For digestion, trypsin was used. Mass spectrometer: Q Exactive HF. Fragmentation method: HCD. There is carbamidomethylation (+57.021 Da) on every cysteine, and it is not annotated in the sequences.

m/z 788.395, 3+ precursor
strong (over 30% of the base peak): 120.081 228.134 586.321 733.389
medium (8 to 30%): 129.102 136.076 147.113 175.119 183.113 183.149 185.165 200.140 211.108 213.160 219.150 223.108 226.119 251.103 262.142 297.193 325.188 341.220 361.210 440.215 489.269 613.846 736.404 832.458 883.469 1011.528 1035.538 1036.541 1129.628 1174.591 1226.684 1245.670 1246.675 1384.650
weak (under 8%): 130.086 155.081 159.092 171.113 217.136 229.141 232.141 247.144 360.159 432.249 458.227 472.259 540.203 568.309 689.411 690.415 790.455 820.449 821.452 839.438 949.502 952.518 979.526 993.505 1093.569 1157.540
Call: INLIGEHTDYNGGFVFPGAVDK, 0.99
Elemental formula: C108H159N27O33 | Theoretical neutral mass: 2362.1594 Da | Explained intensity: 66% | Cleavages seen: 14 of 21 | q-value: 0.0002 | Neutral mass: 2362.163 Da | Order not shown by the fragments: I1-N2, I4-D9, Y10-N11
Fragment annotation:
ion	m/z
y6	586.321
Imm-F	120.081
b2	228.134
y7	733.389
Imm-Y	136.076
b3	341.220
y8	832.458
y1-H2O	129.102
y10	1036.541
int(PGA)	226.119
int(PGAVD)	440.215
y1	147.113
int(PGAV)	325.188
a2	200.140
y2	262.142
b13	1384.650
b2-NH3	211.108
int(FV-CO)	219.150
y5	489.269
y3	361.210
y1-NH3	130.086
b9	993.505
int(PG)	155.081
y9	979.526
y11	1093.569
int(FV)	247.144
y6-H2O	568.309
int(IG)	171.113
y4	432.249